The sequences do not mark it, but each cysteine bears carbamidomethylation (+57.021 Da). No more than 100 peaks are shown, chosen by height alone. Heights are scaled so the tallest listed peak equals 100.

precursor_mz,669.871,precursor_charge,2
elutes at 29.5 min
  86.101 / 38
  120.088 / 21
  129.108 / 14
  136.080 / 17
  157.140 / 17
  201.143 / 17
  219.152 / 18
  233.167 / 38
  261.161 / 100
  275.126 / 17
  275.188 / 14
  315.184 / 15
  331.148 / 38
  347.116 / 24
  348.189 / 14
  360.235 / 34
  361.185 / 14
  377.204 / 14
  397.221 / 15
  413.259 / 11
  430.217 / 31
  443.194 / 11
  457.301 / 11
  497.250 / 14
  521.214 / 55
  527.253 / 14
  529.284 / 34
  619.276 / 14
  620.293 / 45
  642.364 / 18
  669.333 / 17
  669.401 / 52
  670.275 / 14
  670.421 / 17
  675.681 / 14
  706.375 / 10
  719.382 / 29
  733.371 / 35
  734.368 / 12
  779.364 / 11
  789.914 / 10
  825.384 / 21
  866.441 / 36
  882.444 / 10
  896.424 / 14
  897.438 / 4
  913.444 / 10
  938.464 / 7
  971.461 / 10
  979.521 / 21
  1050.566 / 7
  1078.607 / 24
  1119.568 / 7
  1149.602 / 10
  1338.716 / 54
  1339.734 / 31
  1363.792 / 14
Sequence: IFVLFGCEILK
Match confidence: 90%
PTMs: only the fixed ones; Explained intensity: 23%; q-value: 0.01; Source protein: Transaldolase (TALDO1, A0A6A5DZR9); Residues: 77-87; Protein's organism: Schistosoma haematobium
Peak labels: b2 at 261.16 | a2 at 233.17 | y7 at 866.44 | b3 at 360.24 | y6 at 719.38 | y9 at 1078.61 | y8 at 979.52

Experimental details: The biological source of the sample is Schistosoma haematobium. Adult/egg ES from 72 h serum-free Basch culture, tegument by freeze/thaw/vortex, SEA by urea/SDS lysis; OFFGEL fractionation (24 fractions) or in-solution trypsin digest; C18 nanoLC, TripleTOF 5600 DDA (IDA, top 20). Sample conditions: run type: fraction series; strain: Egyptian strain; extract: OFFGEL fraction, trypsin digest; fraction: 11. Proteins were proteolysed with trypsin. For these measurements the instrument was TripleTOF 5600.